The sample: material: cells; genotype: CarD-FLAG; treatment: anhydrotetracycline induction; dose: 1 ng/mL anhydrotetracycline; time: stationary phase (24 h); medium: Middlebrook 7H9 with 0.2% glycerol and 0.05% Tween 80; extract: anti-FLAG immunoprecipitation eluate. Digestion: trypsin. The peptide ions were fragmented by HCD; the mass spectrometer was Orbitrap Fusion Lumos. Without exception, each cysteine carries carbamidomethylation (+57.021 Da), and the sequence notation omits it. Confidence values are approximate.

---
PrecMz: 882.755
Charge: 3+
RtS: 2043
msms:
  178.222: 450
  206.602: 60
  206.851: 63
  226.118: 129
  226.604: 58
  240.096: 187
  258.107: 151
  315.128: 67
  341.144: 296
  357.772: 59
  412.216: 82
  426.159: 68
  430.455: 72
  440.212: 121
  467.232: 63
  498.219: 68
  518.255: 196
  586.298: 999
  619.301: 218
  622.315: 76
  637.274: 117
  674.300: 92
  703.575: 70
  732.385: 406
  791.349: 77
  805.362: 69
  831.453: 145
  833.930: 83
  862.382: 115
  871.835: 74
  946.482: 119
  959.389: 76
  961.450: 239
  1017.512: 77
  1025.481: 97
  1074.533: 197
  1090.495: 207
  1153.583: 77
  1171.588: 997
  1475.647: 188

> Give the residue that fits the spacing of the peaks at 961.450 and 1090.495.
gap=129.045; residue=glutamate (E); residue mass=129.043

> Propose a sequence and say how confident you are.
1) GPAPMHAEAVEQEGAPGADVLTGQADK | 99%

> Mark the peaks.
518.255 [y5], 619.301 [y6], 732.385 [y7], 831.453 [y8], 946.482 [y9], 1017.512 [y10], 1074.533 [y11], 1171.588 [y12], 586.298 [y12^2+], 226.118 [b3], 791.349 [b8], 862.382 [b9], 961.450 [b10], 1090.495 [b11], 674.300 [b13^2+], 1475.647 [b15], 1153.583 [y12-H2O], 240.096 [int. EQ-H2O], 258.107 [int. EQ], 315.128 [int. QEG], 341.144 [int. PGAD], 440.212 [int. PGADV], 637.274 [int. PMHAEA]

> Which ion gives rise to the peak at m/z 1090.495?
m/z 1090.495, ion b11, the first 11 residues (GPAPMHAEAVE), charge 1+.

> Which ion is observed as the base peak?
m/z 586.298 represents y12^2+, namely the last 12 residues (PGADVLTGQADK), charge 2+.